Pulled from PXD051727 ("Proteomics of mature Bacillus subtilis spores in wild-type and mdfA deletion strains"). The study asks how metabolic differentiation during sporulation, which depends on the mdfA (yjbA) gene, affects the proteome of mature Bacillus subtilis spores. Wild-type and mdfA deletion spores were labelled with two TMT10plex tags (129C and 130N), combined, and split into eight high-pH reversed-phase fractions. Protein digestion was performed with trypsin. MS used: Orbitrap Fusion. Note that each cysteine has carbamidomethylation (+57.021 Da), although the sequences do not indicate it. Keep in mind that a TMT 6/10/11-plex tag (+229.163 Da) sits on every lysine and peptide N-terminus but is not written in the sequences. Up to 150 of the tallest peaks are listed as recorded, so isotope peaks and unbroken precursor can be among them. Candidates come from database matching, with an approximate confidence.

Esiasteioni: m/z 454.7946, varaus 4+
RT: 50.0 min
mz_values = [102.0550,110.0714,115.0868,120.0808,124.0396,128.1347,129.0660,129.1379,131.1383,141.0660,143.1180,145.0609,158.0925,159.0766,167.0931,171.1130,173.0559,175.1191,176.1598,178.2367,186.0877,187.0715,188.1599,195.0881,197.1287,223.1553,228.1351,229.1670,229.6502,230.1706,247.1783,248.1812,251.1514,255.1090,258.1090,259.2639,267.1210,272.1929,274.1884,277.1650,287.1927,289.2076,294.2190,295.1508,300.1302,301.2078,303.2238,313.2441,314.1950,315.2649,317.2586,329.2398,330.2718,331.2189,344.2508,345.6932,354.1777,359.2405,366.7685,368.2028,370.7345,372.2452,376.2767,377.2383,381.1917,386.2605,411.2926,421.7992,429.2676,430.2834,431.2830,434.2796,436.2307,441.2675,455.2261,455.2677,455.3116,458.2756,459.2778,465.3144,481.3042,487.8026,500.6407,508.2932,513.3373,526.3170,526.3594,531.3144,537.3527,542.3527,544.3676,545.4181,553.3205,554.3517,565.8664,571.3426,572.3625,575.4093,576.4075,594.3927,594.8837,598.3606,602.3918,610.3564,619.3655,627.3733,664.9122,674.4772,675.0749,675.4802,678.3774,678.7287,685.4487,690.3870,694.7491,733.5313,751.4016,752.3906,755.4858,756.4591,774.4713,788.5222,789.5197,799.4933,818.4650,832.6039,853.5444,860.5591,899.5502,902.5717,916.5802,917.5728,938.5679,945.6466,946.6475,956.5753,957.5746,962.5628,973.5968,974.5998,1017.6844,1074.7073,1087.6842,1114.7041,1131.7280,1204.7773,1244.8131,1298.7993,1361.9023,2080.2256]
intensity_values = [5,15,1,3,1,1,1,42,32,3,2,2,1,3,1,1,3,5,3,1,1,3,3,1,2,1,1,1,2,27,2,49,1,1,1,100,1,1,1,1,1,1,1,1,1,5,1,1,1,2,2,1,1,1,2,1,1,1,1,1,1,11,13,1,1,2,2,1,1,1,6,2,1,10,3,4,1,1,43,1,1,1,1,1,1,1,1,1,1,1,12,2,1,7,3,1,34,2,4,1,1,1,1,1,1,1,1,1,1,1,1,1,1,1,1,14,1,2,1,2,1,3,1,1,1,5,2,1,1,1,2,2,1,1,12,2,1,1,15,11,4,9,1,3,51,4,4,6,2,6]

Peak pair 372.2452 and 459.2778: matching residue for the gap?
The residue matching the gap of 87.0326 is serine (S), residue mass 87.0320.

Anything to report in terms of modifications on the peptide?
None.

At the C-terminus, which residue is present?
That is lysine (K).

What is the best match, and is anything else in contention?
AASLIGGANVKK (confidence 99%)

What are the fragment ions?
1131.7280 = y(7), 459.2778 = b(3), 129.1379 = reporter, 572.3625 = b(4), 131.1383 = reporter, 230.1706 = cleaved tag, 733.5313 = y(2), 376.2767 = y(1), 946.6475 = y(4), 544.3676 = a(4), 372.2452 = b(2), 441.2675 = b(3)-H2O, 1074.7073 = y(6), 554.3517 = b(4)-H2O, 431.2830 = a(3), 832.6039 = y(3), 301.2078 = b(1), 1244.8131 = y(8), 1017.6844 = y(5), 1114.7041 = y(7)-NH3, 141.0660 = AS-H2O internal, 159.0766 = AS internal, 143.1180 = IG-CO internal, 344.2508 = a(2), 799.4933 = b(7), 685.4487 = b(5), 465.3144 = y(4)-NH3++, 158.0925 = AN-CO internal, 128.1347 = reporter, 186.0877 = AN internal, 171.1130 = IG internal, 228.1351 = IGG internal, 129.0660 = GA internal, 300.1302 = GGAN internal

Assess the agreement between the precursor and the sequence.
Compared with the calculated m/z (454.7960), the error amounts to -3.2 ppm.